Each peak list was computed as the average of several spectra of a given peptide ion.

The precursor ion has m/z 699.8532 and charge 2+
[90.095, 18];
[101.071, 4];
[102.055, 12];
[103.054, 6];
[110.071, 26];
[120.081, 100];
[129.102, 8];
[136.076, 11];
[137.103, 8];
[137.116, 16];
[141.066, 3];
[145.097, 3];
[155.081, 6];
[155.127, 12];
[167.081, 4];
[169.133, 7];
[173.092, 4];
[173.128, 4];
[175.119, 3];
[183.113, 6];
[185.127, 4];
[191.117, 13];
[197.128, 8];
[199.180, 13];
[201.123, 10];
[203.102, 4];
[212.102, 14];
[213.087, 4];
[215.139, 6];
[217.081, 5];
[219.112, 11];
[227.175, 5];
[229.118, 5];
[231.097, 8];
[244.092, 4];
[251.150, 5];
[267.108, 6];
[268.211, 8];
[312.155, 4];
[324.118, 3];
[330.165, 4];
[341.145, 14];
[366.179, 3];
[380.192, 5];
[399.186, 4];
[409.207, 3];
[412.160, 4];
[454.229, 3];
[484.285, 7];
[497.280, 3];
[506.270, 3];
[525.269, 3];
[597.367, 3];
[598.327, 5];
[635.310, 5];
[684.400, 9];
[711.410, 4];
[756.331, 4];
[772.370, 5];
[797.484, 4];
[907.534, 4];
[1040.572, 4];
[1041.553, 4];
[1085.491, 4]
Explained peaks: y1+ +K(+8.01) (155.13) | y4+ +YST (506.27) | y5+ +E (635.31) | y6+ +H (772.37) | y9+ +GVL (1041.55) | y1-H2O+ (137.12) | a1+ (102.06) | a2+ (215.14) | a3+ (330.17) | imm H (110.07) | imm Y (136.08)
Interpretation: EIDGVLHEYSTK(+8.01) (very likely, 90%)
Mods: a heavy SILAC label on K12
Molecular formula: C55[13C]6H95N13[15N]2O22
Monoisotopic mass: 1397.6918 Da
Explained intensity: 20%
Cleavages seen: 5 of 11
Protein match: DNA-directed RNA polymerase subunit alpha (rpoA, P0A7Z4)
Protein's organism: Escherichia coli

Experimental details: The analysed material came from Escherichia coli. Note that fragmentation was by HCD.